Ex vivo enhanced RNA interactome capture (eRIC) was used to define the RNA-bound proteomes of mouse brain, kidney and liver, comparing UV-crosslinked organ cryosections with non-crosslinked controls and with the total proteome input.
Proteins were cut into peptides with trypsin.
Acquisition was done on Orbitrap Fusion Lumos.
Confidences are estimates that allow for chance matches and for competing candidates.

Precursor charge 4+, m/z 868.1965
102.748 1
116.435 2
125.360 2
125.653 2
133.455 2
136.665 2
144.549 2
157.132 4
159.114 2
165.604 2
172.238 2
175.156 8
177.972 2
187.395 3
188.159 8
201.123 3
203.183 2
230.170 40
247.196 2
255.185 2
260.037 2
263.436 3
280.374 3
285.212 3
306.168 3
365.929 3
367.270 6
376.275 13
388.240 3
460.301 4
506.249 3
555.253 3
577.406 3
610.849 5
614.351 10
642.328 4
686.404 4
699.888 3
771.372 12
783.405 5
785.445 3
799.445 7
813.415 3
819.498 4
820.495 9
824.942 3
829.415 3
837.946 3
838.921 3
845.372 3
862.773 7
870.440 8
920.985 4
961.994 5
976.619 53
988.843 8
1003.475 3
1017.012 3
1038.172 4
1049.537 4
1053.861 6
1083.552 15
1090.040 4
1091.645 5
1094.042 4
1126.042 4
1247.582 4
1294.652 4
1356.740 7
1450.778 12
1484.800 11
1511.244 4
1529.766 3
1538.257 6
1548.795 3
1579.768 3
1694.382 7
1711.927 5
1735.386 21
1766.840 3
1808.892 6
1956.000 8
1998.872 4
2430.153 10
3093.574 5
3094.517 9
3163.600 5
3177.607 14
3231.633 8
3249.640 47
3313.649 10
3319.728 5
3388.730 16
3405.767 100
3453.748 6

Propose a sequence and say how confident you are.
(+229.16)-M(+15.99)EAEEVK(+229.16)EQINEDTEEDGGEK(+229.16)K(+229.16)
Posterior probability: 99%

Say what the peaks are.
tag ion 230.170
y2 2+ 367.270
y1 376.275
y4 2+ 460.301
b2 506.249
y7 2+ 610.849
b4-CH4SO 642.328
b5-CH4SO 771.372
y10 2+ 783.405
y11-H2O 2+ 838.921
b6-CH4SO 870.440
y5 976.619
y20 3+ 988.843
y14-NH3 2+ 1017.012
y15 2+ 1090.040
y6 1091.645
b17 2+ 1247.582
b8-CH4SO 1356.740
y9 1450.778
b9-CH4SO 1484.800
b9 1548.795
b11-CH4SO 1711.927
p 2+ 1735.386
y12 1808.892
b13-CH4SO 1956.000
b17-CH4SO 2430.153
y21 3093.574
b21 3094.517